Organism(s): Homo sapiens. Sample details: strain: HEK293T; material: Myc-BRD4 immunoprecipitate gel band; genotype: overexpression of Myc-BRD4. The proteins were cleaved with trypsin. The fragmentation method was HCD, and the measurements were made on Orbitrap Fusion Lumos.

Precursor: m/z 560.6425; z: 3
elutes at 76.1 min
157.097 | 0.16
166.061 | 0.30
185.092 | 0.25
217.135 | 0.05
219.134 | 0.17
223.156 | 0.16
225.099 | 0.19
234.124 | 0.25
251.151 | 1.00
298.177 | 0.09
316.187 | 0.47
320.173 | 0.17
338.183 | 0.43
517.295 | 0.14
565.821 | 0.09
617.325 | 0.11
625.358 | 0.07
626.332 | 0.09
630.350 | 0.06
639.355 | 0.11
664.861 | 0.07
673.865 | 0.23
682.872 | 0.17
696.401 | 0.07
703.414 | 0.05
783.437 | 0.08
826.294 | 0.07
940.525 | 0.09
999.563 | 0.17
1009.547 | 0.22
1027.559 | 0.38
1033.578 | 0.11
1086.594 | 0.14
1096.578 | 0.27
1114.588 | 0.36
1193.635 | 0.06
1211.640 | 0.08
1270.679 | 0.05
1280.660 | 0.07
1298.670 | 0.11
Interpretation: IHSPIIRSEPFSPSL
Estimated probability: 99%
PTMs: none; Elemental formula: C77H122N20O22; Precursor error: +0.8 ppm; Backbone bonds with an ion: 7 of 14; Protein's organism: Homo sapiens; Measured neutral mass: 1678.906 Da; Cleavage: one end was not made by the enzyme
Peak annotations: internal-SP-CO 157.10, internal-SP 185.09, y_2 219.13, a_2 223.16, internal-HS 225.10, b_2 251.15, y_3-H2O 298.18, y_3 316.19, b_3-H2O 320.17, b_3 338.18, b_9^2 517.30, b_10^2 565.82, b_11-H2O^2 630.35, b_11^2 639.36, b_12-H2O^2 673.87, b_12^2 682.87, b_9 1033.58, y_10-H2O 1114.59